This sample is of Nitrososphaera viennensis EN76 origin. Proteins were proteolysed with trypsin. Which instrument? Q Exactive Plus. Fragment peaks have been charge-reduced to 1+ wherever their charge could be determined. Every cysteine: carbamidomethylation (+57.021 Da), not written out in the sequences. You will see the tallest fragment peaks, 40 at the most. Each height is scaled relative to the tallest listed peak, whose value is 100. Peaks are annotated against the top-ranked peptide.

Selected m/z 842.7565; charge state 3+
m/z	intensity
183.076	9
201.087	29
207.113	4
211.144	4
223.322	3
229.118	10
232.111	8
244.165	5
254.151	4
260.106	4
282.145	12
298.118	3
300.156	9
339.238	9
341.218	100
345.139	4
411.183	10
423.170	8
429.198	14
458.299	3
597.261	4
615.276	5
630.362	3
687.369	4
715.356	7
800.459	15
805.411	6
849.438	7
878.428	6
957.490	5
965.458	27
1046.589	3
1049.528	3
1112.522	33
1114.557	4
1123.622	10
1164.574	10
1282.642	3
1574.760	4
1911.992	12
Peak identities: y2 +PK = 244.165 | y3 +P = 341.218 | y7 = 715.356 | y8 +Y = 878.428 | y9 +S = 965.458 | y10 +F = 1112.522 | y12 +GL = 1282.642 | y17 = 1911.992 | y18++ +W = 1049.528 | b2 +EA = 201.087 | b3 +V = 300.156 | b4 +E = 429.198 | b5 +W = 615.276 | b2-H2O = 183.076 | b3-H2O = 282.145 | b4-H2O = 411.183 | b5-H2O = 597.261 | internal-PL = 211.144 | internal-VE = 229.118 | internal-PLK = 339.238 | internal-PLKYQ = 630.362
Ranking: {"EAVEWPLKYQGLFSYSDATPPK": 0.99}
Modifications: none
Formula: C119H172N26O35
Precursor mass error: -0.1 ppm
Matched intensity: 75%
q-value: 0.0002
Source protein: Cell division cycle protein 48 (cdc48-3, A0A060HPG6)
Taxon: Nitrososphaera viennensis
Precursor neutral mass: 2525.248 Da
Order taken from the database: E1-A2, P6-Q10, G11-L12, S16-T19, P21-K22